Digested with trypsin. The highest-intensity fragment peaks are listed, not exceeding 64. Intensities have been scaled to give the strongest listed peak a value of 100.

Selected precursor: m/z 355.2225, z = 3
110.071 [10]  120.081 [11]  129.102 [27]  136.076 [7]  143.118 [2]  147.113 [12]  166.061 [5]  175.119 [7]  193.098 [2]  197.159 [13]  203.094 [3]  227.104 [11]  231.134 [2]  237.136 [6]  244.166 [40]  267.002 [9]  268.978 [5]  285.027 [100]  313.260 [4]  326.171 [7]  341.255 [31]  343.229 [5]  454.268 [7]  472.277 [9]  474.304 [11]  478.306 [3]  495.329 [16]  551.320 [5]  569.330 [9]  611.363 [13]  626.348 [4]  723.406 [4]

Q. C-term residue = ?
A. K, that is, lysine.

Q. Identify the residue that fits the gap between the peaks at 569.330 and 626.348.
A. Observed difference: 57.018. Matching residue: glycine (G). Residue mass: 57.021.

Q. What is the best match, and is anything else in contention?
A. KVLPGPEVPK
P(correct): 0.99

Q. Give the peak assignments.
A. 129.102 y1-H2O, 147.113 y1, 244.166 y2, 313.260 a3, 326.171 internal PEV, 341.255 b3, 454.268 y4-H2O, 472.277 y4, 478.306 b5-NH3, 495.329 b5, 551.320 y5-H2O, 569.330 y5, 626.348 y6, 723.406 y7